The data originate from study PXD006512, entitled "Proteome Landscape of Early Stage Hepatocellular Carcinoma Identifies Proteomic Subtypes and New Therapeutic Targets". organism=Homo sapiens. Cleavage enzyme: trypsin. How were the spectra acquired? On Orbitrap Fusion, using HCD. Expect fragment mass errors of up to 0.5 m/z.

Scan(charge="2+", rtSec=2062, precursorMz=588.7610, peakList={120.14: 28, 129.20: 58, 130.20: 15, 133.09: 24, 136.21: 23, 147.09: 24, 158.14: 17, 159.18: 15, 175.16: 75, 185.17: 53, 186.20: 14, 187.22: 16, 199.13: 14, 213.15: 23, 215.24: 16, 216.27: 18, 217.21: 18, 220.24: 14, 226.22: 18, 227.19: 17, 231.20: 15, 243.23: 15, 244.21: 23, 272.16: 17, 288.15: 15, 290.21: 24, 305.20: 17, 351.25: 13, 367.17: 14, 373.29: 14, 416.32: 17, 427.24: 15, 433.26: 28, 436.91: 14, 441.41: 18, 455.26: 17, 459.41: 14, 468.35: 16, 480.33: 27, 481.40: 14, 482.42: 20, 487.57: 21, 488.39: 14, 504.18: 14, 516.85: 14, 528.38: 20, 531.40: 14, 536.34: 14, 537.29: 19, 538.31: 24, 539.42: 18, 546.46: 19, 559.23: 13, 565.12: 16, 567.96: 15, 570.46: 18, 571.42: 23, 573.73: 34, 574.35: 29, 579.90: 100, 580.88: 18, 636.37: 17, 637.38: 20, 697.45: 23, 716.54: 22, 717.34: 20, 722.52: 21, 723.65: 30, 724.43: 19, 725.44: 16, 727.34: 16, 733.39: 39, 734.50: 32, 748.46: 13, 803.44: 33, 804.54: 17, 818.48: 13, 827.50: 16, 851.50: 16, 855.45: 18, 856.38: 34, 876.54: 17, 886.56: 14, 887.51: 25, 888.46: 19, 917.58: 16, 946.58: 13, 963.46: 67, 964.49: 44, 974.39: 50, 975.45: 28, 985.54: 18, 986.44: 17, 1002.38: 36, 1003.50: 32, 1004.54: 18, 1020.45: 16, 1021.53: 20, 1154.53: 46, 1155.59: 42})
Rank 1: SSEEIESAFR with a sodium ion in place of a proton (+21.982 Da) (unlocalised)
Confidence: 90%
Source protein: Spectrin alpha chain, non-erythrocytic 1 (SPTAN1, Q13813); Location: 2405-2414; Species: Homo sapiens; Precursor neutral mass: 1175.507 Da
Fragment ions: 120.14: imm(F), 147.09: a2, 175.16: y1 or b2, 305.20: y2-NH3 or y5^2, 427.24: a4, 455.26: b4, 480.33: y4, 579.90: precursor-H2O^2, 697.45: b6, 722.52: y6, 851.50: y7, 855.45: b8, 1002.38: y8 or b9